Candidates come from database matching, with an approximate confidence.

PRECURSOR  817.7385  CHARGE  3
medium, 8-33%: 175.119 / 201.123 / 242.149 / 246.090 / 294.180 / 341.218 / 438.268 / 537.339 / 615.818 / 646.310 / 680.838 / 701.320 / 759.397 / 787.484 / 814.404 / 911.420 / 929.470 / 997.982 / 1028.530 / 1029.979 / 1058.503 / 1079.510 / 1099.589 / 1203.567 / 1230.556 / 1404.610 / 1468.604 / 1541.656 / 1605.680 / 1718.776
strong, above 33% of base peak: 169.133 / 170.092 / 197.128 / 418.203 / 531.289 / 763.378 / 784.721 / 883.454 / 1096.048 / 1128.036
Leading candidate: VPPVLQVLHC[+71.0371]GDESM[+15.9949]LDIGGER [0.70]
Peak assignments: 169.133 -> a2+ | 1096.048 -> y20-CH4SO++ | 1128.036 -> y20++ | 531.289 -> y5+ | 197.128 -> b2+ | 418.203 -> y4+ | 175.119 -> y1+ | 1029.979 -> y18++ | 1605.680 -> y14+ | 1468.604 -> y13+ | 759.397 -> y7+ | 537.339 -> internal-PVLQV | 997.982 -> y18-CH4SO++ | 294.180 -> b3+ | 438.268 -> internal-PVLQ | 1541.656 -> y14-CH4SO+ | 1230.556 -> y12-CH4SO+ | 1404.610 -> y13-CH4SO+ | 646.310 -> y6+ | 1079.510 -> y19++ | 929.470 -> y9-CH4SO+ | 1058.503 -> y10-CH4SO+ | 341.218 -> internal-VLQ | 242.149 -> internal-LQ

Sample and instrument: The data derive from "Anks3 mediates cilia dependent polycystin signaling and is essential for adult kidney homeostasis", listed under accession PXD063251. Source species: Mus musculus. The sample: strain: Pkd1 flox/flox; Pax8rtTA; TetOCre; material: primary kidney cell culture; extract: anti-Anks3 immunoprecipitate, 75 kDa gel band. Digestion enzyme: trypsin. Data were collected on Q Exactive Plus.